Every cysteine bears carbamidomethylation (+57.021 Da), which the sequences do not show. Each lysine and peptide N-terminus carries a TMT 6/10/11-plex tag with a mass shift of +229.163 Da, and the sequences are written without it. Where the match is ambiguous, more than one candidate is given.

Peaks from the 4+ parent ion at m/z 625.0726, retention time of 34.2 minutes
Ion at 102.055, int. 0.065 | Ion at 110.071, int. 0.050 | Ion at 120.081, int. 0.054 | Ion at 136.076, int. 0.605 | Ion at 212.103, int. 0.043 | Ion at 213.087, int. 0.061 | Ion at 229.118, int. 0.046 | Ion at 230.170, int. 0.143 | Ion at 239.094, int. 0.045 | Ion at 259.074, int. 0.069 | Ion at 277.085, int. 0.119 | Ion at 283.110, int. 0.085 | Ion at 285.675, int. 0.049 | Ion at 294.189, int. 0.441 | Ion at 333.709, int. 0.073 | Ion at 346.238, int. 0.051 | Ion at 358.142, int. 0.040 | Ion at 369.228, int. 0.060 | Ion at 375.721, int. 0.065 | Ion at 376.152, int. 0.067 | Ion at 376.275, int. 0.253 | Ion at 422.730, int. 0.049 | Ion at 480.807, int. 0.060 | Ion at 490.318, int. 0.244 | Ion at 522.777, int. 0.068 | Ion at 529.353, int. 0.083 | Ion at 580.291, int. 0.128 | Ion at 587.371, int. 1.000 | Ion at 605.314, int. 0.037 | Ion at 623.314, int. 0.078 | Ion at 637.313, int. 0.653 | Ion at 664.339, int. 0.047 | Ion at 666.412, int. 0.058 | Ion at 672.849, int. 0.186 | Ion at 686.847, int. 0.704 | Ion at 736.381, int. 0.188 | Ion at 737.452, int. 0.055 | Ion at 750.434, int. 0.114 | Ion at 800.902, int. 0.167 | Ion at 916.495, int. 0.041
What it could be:
  TVVHAFCDNVVEM[Oxidation]YPNK [firm, 99%]
PTMs: oxidation on M13 | Molecular formula: C105[13C]8H175N25[15N]2O32S2 | Matched intensity: 89% | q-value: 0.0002 | Organism: Oceanidesulfovibrio marinus | Residues the ladder does not order: T1-V3, F6-C7
Fragment assignments:
y3 587.371
b10(2+) 686.847
b9(2+) 637.313
imm Y 136.076
y3(2+) 294.189
y1 376.275
y2 490.318
b11(2+) 736.381
b12(2+) 800.902
tag ion 230.170
b8(2+) 580.291
EM[Oxidation] internal 277.085
y4 750.434
b3 529.353
b4(2+) 333.709
EM[Oxidation]-H2O internal 259.074
b7(2+) 522.777
VEM[Oxidation] internal 376.152
imm E 102.055
y4(2+) 375.721
b5(2+) 369.228
b4 666.412
b5 737.452
imm F 120.081
imm H 110.071
y3-NH3(2+) 285.675
VE internal 229.118
PN internal 212.103
VEM[Oxidation]-H2O internal 358.142

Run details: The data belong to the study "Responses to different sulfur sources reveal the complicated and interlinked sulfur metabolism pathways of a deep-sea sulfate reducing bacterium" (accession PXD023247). Organism(s): Oceanidesulfovibrio marinus. The sample: run type: fraction series; strain: CS1; material: cells. enzyme=trypsin. Instrument used: Q Exactive Plus. Fragmentation used: HCD.